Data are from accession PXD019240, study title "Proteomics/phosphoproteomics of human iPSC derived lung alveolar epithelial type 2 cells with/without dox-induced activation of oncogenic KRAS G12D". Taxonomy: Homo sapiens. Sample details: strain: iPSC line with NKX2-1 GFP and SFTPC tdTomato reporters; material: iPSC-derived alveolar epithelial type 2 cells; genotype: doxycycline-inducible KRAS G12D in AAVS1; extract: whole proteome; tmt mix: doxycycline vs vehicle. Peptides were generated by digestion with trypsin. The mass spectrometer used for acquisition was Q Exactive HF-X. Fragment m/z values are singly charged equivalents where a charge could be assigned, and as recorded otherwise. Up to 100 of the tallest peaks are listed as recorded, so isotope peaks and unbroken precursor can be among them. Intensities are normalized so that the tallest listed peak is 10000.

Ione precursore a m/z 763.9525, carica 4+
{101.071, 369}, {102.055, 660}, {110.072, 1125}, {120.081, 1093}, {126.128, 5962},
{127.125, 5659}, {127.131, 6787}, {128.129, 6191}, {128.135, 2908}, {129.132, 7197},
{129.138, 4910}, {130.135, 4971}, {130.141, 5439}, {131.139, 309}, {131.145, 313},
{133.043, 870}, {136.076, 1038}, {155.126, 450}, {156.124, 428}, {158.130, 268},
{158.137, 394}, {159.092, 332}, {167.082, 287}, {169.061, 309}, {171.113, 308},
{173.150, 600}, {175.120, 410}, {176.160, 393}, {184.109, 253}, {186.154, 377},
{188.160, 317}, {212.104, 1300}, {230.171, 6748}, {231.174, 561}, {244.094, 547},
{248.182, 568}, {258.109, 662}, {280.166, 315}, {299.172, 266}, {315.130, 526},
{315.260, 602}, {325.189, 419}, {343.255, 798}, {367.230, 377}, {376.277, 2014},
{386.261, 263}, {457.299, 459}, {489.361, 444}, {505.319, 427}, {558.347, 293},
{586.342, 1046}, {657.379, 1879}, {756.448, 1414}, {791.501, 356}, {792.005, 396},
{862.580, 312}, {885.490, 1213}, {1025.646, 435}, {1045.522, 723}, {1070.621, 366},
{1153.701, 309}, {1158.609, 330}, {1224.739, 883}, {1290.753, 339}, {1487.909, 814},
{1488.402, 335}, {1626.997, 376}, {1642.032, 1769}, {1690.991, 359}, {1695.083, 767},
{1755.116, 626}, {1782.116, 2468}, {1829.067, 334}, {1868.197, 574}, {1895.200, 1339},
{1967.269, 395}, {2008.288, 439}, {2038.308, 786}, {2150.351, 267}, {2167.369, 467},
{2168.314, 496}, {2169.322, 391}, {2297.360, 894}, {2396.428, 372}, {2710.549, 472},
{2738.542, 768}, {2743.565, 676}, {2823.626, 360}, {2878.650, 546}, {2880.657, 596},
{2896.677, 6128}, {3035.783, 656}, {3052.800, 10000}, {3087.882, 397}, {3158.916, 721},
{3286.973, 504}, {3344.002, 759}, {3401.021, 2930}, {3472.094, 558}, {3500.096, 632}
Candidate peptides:
* [+229.1629]-INEAVEC[+57.0215]LLSLK[+229.1629]AQYK[+229.1629]EK[+229.1629] (confidence 99%)
Theoretical neutral mass: 3051.7814 Da
Precursor error: -0.2 ppm
Matched intensity: 72%
Bond coverage: 17 of 17
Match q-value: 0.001
Protein match: Bifunctional glutamate/proline--tRNA ligase (EPRS1, P07814)
Protein positions: 850-867
Neutral mass: 3051.781 Da
Peak annotations: imm. Q = 101.071, imm. E = 102.055, tag reporter = 126.128, tag reporter = 127.125, tag reporter = 127.131, tag reporter = 128.129, tag reporter = 128.135, tag reporter = 129.132, tag reporter = 129.138, tag reporter = 130.135, tag reporter = 130.141, tag reporter = 131.139, tag reporter = 131.145, imm. C(cam) = 133.043, imm. Y = 136.076, cleaved tag = 230.171, cleaved tag M+1 = 231.174, internal-NEA = 315.130, a1 = 315.260, b1 = 343.255, y1 = 376.277, b2 = 457.299, y2 = 505.319, a3 = 558.347, b3 = 586.342, b4 = 657.379, b5 = 756.448, y7^2 = 791.501, y7^2 M+1 = 792.005, y3 = 862.580, b6 = 885.490, y4 = 1025.646, b7 = 1045.522, y5 = 1153.701, b8 = 1158.609, y6 = 1224.739, y8 = 1695.083, y9 = 1782.116, b12 = 1829.067, y10 = 1895.200, y11 = 2008.288, y12 = 2168.314, y12 M+1 = 2169.322, y13 = 2297.360, y14 = 2396.428, y17 = 2710.549, precursor = 3052.800